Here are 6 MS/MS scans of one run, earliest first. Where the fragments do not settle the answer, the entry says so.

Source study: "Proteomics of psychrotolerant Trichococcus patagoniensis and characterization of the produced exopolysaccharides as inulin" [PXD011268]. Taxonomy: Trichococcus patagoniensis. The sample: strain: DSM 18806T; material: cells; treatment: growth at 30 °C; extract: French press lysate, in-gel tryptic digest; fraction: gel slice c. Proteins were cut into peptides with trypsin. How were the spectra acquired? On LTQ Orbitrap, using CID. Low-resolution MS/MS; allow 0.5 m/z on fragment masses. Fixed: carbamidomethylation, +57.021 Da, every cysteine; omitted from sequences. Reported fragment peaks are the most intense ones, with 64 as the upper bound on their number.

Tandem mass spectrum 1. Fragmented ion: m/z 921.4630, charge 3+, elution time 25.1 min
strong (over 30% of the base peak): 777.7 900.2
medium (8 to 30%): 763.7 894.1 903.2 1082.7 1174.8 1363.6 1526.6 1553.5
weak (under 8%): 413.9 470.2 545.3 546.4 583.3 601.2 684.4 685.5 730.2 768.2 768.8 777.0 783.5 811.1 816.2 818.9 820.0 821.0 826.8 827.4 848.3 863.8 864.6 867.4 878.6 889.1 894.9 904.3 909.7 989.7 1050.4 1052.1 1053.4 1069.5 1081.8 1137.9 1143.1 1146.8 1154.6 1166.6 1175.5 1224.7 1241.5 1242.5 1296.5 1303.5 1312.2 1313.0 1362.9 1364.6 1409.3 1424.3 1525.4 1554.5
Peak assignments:
470.2: y4
583.3: y5 +I
684.4: y6 +T
783.5: y7 +V
1069.5: y10 +NAT
1082.7: y19^2
1174.8: y21^2 +GK
1224.7: y22^2 +V
827.4: b8
777.7: y21-H2O^3 or y14-H2O^2
Best match: SNIVGKPMSIM(+31.99)LM(+15.99)NENATVTIAHSR
Reliability: moderate, 70%
Other contenders: SNIVGKPM(+31.99)SIMLM(+15.99)NENATVTIAHSR, very weak, 15%

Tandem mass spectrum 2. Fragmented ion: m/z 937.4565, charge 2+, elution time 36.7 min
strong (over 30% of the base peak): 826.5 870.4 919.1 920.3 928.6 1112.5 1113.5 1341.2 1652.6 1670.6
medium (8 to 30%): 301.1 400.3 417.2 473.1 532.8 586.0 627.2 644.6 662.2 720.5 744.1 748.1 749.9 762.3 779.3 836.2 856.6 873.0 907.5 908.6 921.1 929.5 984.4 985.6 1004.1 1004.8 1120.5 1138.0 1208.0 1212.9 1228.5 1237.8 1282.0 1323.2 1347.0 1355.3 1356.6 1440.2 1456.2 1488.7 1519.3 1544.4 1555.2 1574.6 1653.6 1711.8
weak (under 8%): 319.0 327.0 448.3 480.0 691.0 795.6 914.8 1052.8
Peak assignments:
870.4: y8
1113.5: y10 +KD
1341.2: y12 +EV
662.2: b6
1355.3: b12
1670.6: b15 +TVN(+0.98)
417.2: b4-NH3
744.1: b7-NH3
1652.6: b15-H2O
301.1: b3-H2O or y3-H2O
928.6: parent-H2O^2
Best match: FNGDVEVKDGFFTVN(+0.98)GK
Reliability: strong, 95%
Error: +4.8 ppm
Bonds covered: 6 of 16
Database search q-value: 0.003
Residues the ladder does not order: F1-V5, K8-D9, G10-F12, T13-N15, G16-K17

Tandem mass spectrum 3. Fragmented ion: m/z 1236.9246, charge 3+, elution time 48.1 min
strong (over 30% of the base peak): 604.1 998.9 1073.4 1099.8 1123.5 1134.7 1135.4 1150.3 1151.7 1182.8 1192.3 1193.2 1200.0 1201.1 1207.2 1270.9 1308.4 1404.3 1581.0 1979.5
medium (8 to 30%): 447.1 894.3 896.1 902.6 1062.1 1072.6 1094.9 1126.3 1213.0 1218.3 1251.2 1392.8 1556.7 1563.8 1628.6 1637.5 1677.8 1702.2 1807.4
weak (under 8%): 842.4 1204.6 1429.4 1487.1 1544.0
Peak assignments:
1150.3: y9
1207.2: y10 +G
604.1: y10^2
1308.4: y11 +T
902.6: y17^2
1204.6: y23^2
1404.3: y27^2
1073.4: b21^2
1251.2: b25^2
1637.5: b32^2
1702.2: b33^2 +E
894.3: y17-NH3^2 or y17-H2O^2
1563.8: y14 or b31-H2O^2
1628.6: b32-NH3^2 or b32-H2O^2
Best match: M(+15.99)IELSSHSTSNPAGPSQYGALAALTGPQDFVEEMR isolated at M+1
Reliability: very weak, 35%
Other contenders: M(+15.99)IELSSHSTSN(+0.98)PAGPSQYGALAALTGPQDFVEEMR, very weak, 25%; M(+15.99)IELSSHSTSNPAGPSQ(+0.98)YGALAALTGPQDFVEEMR, very weak, 15%

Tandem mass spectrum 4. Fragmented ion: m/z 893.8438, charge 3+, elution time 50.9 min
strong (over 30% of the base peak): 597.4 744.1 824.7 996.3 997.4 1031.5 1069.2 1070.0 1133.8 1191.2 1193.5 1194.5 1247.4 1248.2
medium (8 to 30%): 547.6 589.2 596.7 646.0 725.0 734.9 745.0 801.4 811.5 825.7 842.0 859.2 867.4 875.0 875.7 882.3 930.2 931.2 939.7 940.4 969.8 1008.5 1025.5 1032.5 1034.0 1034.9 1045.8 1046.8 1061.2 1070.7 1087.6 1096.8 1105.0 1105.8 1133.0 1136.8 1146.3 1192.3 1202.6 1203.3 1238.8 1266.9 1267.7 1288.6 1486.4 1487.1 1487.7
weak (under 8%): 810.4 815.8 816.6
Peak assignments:
589.2: y5
801.4: y7 +LV
1031.5: y9 +TE
1288.6: y12 +GSL
744.1: y14^2 +PT
842.0: y16^2 +PV
969.8: y18^2 +RV
1034.0: y19^2 +Q(+0.98)
1069.2: y20^2 +A
1105.0: y21^2 +A
1133.8: y22^2 +G
1191.2: y23^2 +D
1247.4: y24^2 +L
997.4: b10
547.6: b11^2 +P
1193.5: b12 +V
597.4: b12^2
646.0: b13^2 +P
725.0: b15^2 +TG
824.7: b17^2 +SL
875.7: b18^2 +T
996.3: b20^2 +EL
1045.8: b21^2 +V
1146.3: b23^2 +TV
1202.6: b24^2 +L
1266.9: b25^2 +E
815.8: b17-H2O^2
1087.6: b22-H2O^2
1096.8: b22^2 or y21-NH3^2
1032.5: y9 iso1
1194.5: b12 iso1
Best match: GKLDGAAQ(+0.98)RVPVPTGSLTELVTVLEK
Reliability: strong, 90%
Error: +9.0 ppm
Bonds covered: 21 of 25
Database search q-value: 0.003
Residues the ladder does not order: G1-K2, R9-V10, S16-L17, T22-V23

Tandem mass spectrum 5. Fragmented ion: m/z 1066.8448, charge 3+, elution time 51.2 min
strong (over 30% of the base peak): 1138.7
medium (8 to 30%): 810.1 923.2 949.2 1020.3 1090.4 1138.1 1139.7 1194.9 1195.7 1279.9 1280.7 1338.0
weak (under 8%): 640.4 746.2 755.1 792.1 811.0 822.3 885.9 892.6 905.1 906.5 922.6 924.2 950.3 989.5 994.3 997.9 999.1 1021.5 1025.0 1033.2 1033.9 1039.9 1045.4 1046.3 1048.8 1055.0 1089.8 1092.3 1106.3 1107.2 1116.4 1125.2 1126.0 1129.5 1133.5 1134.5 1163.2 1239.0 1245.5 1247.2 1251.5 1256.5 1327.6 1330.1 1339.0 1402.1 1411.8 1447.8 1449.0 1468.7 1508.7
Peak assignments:
997.9: y18^2
1090.4: y20^2 +AL
1138.7: y21^2 +P
1194.9: y22^2 +I
1251.5: y23^2 +L
1279.9: y24^2 +G
1338.0: y25^2 +D
1468.7: y27^2 +DF
810.1: b7
923.2: b8 +I
1020.3: b9 +P
1133.5: b21^2
792.1: b7-H2O
811.0: b7 iso1
924.2: b8 iso1
1021.5: b9 iso1
Best match: DM(+15.99)DFDGLIPALSTGKIDM(+31.99)IIAGMNPTEER
Reliability: very weak, 25%
Other contenders: DM(+15.99)DFDGLIPALSTGKIDMIIAGM(+31.99)NPTEER, very weak, 10%

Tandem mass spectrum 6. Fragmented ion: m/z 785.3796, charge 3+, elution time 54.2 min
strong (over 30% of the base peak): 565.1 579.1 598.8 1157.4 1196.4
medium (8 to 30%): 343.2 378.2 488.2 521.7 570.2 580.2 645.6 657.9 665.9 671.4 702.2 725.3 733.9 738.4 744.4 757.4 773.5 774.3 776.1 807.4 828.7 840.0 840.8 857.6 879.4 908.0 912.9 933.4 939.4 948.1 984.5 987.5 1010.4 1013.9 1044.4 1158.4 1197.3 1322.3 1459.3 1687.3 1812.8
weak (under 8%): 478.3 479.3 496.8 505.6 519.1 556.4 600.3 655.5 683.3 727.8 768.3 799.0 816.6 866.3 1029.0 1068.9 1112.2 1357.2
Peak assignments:
488.2: y4
984.5: y8
1196.4: y10 +PD
598.8: y10^2
655.5: y11^2 +L
757.4: y13^2 +FG
948.1: y16^2 +FSF
1068.9: y18^2 +KN
987.5: b8
1044.4: b9 +G
1157.4: b10 +L
579.1: b10^2
816.6: b14^2
933.4: b16^2 +YA
570.2: b10-H2O^2
807.4: b14-H2O^2
1158.4: b10 iso1
1197.3: y10 iso1
Best match: TDKNFSFFGLPDFDYAEAIR isolated at M+1
Reliability: strong, 90%
Bonds covered: 9 of 19
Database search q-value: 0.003
Residues the ladder does not order: T1-D2, K3-N4, F5-F7, P11-D12, F13-D14, Y15-A16, E17-R20